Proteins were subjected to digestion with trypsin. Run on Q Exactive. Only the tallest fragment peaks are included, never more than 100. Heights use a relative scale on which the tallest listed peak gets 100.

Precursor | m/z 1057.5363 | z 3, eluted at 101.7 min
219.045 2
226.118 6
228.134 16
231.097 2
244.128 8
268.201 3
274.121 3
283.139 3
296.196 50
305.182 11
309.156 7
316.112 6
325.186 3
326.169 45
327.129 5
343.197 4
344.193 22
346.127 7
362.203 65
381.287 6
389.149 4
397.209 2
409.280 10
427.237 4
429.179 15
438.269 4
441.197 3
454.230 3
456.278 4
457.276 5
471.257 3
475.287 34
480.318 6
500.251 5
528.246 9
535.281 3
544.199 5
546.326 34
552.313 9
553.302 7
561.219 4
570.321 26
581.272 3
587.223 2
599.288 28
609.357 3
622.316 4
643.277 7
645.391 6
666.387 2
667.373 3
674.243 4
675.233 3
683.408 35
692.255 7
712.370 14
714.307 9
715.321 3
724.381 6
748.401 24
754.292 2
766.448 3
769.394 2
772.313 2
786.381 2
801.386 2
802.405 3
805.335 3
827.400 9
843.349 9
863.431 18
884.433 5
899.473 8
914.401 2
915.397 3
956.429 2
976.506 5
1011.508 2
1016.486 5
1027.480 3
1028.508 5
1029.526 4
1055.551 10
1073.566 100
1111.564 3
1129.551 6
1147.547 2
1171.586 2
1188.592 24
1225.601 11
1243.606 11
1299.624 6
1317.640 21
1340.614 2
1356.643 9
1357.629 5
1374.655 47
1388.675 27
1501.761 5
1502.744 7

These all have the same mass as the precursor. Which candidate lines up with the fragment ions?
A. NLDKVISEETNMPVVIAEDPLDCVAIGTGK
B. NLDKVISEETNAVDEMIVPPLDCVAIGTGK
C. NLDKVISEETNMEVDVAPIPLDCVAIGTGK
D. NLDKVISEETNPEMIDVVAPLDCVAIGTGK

A, which is NLDKVISEETNMPVVIAEDPLDCVAIGTGK.

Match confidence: 0.99
Ions assigned: internal DC at 219.045; b(2)+ at 228.134; internal ET at 231.097; internal DK at 244.128; internal CVA at 274.121; internal PVV at 296.196; y(3)+ at 305.182; internal AED at 316.112; internal DPL at 326.169; internal DKV at 343.197; y(4)-H2O+ at 344.193; y(4)+ at 362.203; internal DCVA at 389.149; internal PVVI at 409.280; internal MPVV at 427.237; internal PLDC at 429.179; internal DPLD at 441.197; b(4)-NH3+ at 454.230; internal LDKV at 456.278; y(5)-H2O+ at 457.276; b(4)+ at 471.257; y(5)+ at 475.287; internal PVVIA at 480.318; internal PLDCV at 528.246; y(6)+ at 546.326; b(5)-H2O+ at 552.313; b(5)-NH3+ at 553.302; b(5)+ at 570.321; internal PLDCVA at 599.288; internal PVVIAE at 609.357; b(11)++ at 622.316; y(7)+ at 645.391; b(6)-NH3+ at 666.387; b(6)+ at 683.408; y(8)+ at 748.401; y(9)+ at 863.431; b(8)+ at 899.473; y(10)+ at 976.506; b(9)-NH3+ at 1011.508; b(9)+ at 1028.508; y(11)-H2O+ at 1055.551; y(11)+ at 1073.566; b(10)-H2O+ at 1111.564; y(12)-NH3+ at 1171.586; y(12)+ at 1188.592; b(11)-H2O+ at 1225.601; b(11)+ at 1243.606; y(13)-H2O+ at 1299.624; y(13)+ at 1317.640; b(12)-H2O+ at 1356.643; b(12)-NH3+ at 1357.629; b(12)+ at 1374.655; y(14)+ at 1388.675; y(15)+ at 1501.761